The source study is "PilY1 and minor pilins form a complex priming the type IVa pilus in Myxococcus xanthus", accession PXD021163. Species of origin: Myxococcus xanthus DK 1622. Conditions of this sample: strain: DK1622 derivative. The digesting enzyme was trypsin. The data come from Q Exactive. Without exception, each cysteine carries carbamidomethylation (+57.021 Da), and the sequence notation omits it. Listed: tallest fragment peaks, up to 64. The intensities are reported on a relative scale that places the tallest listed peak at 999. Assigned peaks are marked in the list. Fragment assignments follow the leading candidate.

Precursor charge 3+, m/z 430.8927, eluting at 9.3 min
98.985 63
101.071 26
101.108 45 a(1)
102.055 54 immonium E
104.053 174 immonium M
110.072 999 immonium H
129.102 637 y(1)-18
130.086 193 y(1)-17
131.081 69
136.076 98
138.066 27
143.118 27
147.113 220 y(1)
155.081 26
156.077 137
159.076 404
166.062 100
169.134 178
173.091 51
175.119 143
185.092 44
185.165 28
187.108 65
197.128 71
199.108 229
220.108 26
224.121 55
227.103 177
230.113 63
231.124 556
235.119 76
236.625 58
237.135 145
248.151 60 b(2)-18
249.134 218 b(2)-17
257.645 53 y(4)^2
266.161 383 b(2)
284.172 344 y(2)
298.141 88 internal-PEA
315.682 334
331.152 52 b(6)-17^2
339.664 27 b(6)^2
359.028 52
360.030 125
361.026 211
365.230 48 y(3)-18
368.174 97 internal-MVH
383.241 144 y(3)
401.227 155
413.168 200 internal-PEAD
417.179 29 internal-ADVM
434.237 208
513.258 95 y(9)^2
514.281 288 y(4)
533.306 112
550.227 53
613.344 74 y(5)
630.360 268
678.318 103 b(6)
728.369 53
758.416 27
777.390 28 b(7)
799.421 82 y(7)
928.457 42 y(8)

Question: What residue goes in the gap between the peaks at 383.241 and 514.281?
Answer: Spacing 131.040 -> methionine (M), residue mass 131.040.

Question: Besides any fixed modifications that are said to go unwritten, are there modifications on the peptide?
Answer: No modifications to list.

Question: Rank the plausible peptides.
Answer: KHPEADVMVHK
P(correct): 99%

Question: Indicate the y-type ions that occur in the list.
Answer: y1, y2, y3, y4, y5, y7, y8 and y9.

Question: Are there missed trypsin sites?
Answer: n = 1; after K1.